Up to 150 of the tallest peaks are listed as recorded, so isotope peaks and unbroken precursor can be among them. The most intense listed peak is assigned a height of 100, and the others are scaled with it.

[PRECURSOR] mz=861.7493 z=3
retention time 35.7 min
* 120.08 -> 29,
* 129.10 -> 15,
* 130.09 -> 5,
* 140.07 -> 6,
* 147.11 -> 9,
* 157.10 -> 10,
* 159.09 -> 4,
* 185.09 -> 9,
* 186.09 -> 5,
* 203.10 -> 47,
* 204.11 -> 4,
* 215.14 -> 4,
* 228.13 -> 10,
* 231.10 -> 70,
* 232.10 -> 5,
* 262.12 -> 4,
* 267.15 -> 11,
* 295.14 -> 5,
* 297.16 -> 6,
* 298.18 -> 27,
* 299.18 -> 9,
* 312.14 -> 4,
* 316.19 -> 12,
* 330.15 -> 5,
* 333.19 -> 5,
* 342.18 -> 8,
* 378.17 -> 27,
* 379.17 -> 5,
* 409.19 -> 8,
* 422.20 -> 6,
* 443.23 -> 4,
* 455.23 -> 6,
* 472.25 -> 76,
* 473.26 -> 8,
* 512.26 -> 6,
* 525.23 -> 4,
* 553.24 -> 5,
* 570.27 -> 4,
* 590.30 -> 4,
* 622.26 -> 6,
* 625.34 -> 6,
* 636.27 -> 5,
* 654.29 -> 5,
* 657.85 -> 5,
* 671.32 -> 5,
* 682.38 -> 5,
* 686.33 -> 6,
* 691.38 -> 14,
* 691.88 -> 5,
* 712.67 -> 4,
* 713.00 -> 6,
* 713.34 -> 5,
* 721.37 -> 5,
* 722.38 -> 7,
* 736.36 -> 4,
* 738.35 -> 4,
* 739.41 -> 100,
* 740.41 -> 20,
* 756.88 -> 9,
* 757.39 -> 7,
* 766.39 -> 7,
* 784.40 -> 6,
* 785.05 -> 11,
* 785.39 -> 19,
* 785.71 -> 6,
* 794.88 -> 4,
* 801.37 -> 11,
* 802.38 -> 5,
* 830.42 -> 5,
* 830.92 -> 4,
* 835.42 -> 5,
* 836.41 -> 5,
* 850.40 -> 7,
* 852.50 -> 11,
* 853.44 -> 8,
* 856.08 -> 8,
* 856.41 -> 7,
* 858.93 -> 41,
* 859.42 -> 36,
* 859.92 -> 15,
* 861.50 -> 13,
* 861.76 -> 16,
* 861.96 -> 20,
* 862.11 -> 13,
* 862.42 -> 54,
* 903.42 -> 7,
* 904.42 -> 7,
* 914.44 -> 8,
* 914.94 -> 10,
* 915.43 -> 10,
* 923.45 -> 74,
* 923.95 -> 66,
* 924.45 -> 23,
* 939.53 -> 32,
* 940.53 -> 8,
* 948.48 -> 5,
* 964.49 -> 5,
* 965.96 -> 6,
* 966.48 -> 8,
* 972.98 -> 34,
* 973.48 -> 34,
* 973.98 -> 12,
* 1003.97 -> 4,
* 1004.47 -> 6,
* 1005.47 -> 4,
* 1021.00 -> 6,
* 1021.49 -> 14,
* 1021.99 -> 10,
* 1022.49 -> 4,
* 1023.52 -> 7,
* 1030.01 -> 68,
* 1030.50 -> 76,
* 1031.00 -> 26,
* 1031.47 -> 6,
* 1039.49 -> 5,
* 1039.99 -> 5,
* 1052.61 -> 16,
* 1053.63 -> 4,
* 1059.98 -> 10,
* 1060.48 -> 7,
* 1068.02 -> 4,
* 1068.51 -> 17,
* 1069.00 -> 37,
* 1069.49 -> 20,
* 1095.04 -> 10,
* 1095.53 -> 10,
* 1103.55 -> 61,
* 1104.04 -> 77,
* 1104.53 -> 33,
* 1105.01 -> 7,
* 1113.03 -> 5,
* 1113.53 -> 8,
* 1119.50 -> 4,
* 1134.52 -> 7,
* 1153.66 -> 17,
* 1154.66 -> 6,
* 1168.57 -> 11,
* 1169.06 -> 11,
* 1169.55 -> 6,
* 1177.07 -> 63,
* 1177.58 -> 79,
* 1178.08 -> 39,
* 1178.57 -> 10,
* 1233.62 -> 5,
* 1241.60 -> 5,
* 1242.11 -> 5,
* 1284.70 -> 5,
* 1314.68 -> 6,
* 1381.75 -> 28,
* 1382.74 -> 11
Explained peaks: 120.08 [imm. F], 129.10 [y_1-H2O], 130.09 [y_1-NH3], 147.11 [y_1], 186.09 [int. AN], 203.10 [a_2], 204.11 [a_2 iso1], 231.10 [b_2], 232.10 [b_2 iso1], 262.12 [int. FN], 267.15 [int. FF-CO], 295.14 [int. FF], 378.17 [b_3], 379.17 [b_3 iso1], 409.19 [int. FFN], 512.26 [y_9^2], 525.23 [b_4], 622.26 [b_5-NH3], 738.35 [b_6], 756.88 [y_13^2], 785.05 [y_20^3], 785.39 [y_20^3 iso1], 785.71 [y_20^3 iso2], 830.42 [y_14^2], 830.92 [y_14^2 iso1], 850.40 [y_15-NH3^2], 856.08 [parent-NH3^3], 858.93 [y_15^2], 859.42 [y_15^2 iso1], 859.92 [y_15^2 iso2], 914.44 [y_16-H2O^2], 914.94 [y_16-NH3^2], 923.45 [y_16^2], 923.95 [y_16^2 iso1], 924.45 [y_16^2 iso2], 948.48 [y_8-H2O], 972.98 [y_17^2], 973.48 [y_17^2 iso1], 973.98 [y_17^2 iso2], 1021.00 [y_18-H2O^2], 1021.49 [y_18-NH3^2], 1023.52 [y_9], 1030.01 [y_18^2], 1030.50 [y_18^2 iso1], 1095.04 [y_19-NH3^2], 1103.55 [y_19^2], 1168.57 [y_20-NH3^2], 1169.06 [y_20-NH3^2 iso1], 1177.07 [y_20^2], 1177.58 [y_20^2 iso1], 1178.08 [y_20^2 iso2], 1241.60 [y_21^2], 1242.11 [y_21^2 iso1]
Proposed sequence: TEFFNVEGFGRFEGYANRDSLK
Certainty: 99%
Mods: none | Molecular formula: C117H167N31O36 | Theoretical neutral mass: 2582.2190 Da | Mass error: +2.7 ppm | Share of listed intensity explained: 50% | Bonds covered: 11 of 21 | Source protein: Saccharopine dehydrogenase (NADP(+), L-lysine-forming) (Celly_0913, F0RDJ7) | Order taken from the database: G10-E13, G14-L21
Apparently also in the isolation window: GVANPMTISIPGIPNNK [z=2] - 157.10 [b_2], 228.13 [b_3], 342.18 [b_4], 472.25 [y_4], 570.27 [b_6], 671.32 [b_7], 739.41 [y_7], 784.40 [b_8], 939.53 [y_9], 1052.61 [y_10], 1153.66 [y_11], 1284.70 [y_12], 1381.75 [y_13]

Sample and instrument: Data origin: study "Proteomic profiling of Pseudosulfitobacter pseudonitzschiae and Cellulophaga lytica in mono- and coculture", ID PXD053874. Species in the dataset: Cellulophaga lytica and Pseudosulfitobacter pseudonitzschiae. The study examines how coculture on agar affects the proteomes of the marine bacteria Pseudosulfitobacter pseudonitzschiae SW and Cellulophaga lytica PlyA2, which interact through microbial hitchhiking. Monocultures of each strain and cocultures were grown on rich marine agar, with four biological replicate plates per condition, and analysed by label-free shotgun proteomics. Conditions of this sample: material: cells from agar colonies; medium: RMAR agar (1.2% agar). enzyme=trypsin. Spectra were recorded on Orbitrap Exploris 480 using HCD fragmentation.